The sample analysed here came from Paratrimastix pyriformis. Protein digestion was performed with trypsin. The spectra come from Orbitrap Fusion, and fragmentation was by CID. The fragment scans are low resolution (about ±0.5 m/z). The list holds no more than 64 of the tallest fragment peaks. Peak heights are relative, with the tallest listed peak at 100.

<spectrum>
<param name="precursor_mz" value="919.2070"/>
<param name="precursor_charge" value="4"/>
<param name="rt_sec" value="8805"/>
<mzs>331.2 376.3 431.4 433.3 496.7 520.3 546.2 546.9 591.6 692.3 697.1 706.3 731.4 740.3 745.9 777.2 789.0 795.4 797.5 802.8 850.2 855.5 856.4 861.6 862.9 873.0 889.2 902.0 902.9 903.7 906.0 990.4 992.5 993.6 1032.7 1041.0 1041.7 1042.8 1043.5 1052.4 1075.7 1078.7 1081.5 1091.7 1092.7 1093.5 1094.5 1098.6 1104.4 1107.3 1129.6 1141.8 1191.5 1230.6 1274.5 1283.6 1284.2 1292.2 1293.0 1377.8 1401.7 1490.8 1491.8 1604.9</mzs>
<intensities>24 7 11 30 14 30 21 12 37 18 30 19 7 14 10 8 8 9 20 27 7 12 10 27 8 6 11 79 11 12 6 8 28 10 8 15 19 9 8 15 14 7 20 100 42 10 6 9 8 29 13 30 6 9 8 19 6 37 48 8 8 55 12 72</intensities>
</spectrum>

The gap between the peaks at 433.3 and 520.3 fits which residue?
Between the peaks lies a gap of 87.0, matching serine (S), for which the residue mass is 87.0.

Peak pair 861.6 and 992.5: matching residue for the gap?
A residue mass of 131.0, that of methionine (M), matches the observed gap of 130.9.

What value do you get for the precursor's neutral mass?
3672.799 Da, obtained as 4 × (m/z − 1.00728).

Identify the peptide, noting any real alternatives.
1. (+229.16)-YLLNGAMVPWSGAYDNVNSPIC(+57.02)TSQDASGK(+229.16) - almost certain

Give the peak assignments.
376.3 y_1; 433.3 y_2; 520.3 y_3; 591.6 y_4 or a_3; 697.1 y_11^2+; 706.3 y_5; 740.3 y_12^2+; 797.5 y_13^2+; 861.6 b_6; 992.5 b_7; 993.6 b_7 iso1; 1041.0 b_17^2+; 1078.7 y_18^2+; 1091.7 b_8; 1092.7 b_8 iso1; 1107.3 y_19^2+; 1141.8 b_19^2+ or y_20-H2O^2+; 1292.2 y_22^2+; 1490.8 a_12

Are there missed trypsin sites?
Count: 0.

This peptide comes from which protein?
Succinate-semialdehyde dehydrogenase, mitochondrial (PAPYR_4398, A0ABQ8UMG2), residues 48 to 77.

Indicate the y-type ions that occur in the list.
y1, y2, y3, y5, y11, y12, y13, y18, y19 and y22.